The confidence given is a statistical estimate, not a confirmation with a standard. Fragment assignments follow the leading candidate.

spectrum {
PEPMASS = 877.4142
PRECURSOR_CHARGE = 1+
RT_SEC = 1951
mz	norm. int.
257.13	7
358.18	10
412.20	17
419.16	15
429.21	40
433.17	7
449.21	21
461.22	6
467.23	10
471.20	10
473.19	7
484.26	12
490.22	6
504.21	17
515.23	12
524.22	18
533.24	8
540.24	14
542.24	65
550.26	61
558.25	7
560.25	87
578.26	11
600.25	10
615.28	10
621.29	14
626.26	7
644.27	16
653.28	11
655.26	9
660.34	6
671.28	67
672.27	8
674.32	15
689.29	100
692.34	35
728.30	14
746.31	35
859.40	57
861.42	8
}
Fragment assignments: 449.21 y4, 550.26 y5, 621.29 y6, 692.34 y7, 257.13 b3, 429.21 b5, 560.25 b6, 689.29 b7, 746.31 b8, 674.32 y7-H2O, 412.20 b5-NH3, 542.24 b6-H2O, 671.28 b7-H2O, 672.27 b7-NH3, 728.30 b8-H2O, 859.40 p-H2O, 419.16 int TMEG, 433.17 int ATME
Candidate sequences:
  GQAATMEGI [confident]
Precursor error: +6.6 ppm
Backbone bonds with an ion: 7 of 8
Species: Homo sapiens

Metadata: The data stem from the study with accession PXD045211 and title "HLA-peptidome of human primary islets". Taxonomy: Homo sapiens. Sample details: material: pancreatic islets; clinical group: non-diabetic donor; treatment: none (untreated); extract: HLA class I-bound peptides (W6/32 immunoprecipitation). These peptides were analyzed without prior protease digestion. The data come from timsTOF SCP.